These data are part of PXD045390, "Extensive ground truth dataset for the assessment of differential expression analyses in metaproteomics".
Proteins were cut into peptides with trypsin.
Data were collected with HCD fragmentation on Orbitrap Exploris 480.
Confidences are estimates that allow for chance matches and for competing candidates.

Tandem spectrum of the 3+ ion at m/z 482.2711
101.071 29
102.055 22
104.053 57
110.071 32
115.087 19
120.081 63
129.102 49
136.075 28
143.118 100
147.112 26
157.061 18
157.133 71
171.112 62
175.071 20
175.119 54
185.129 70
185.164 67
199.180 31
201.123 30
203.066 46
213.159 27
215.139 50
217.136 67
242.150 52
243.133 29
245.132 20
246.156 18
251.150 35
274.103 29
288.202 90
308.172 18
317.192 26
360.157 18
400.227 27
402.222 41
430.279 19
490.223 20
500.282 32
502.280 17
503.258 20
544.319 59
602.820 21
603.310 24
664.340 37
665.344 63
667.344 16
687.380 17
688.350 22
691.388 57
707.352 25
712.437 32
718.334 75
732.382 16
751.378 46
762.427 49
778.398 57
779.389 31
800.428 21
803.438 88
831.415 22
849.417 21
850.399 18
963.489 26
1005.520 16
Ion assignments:
y(1)+ +R 175.119
y(2)+ +A 246.156
y(7)+ 803.438
y(7)++ 402.222
y(9)+ +AM 1005.520
y(9)++ 503.258
b(2)+ +GL 171.112
a(2)+ 143.118
imm M 104.053
Ranking:
1) GLVGIAMPTK(cam)SSAR | 35%
2) another sequence or form | 65%
Observed mass: 1443.791 Da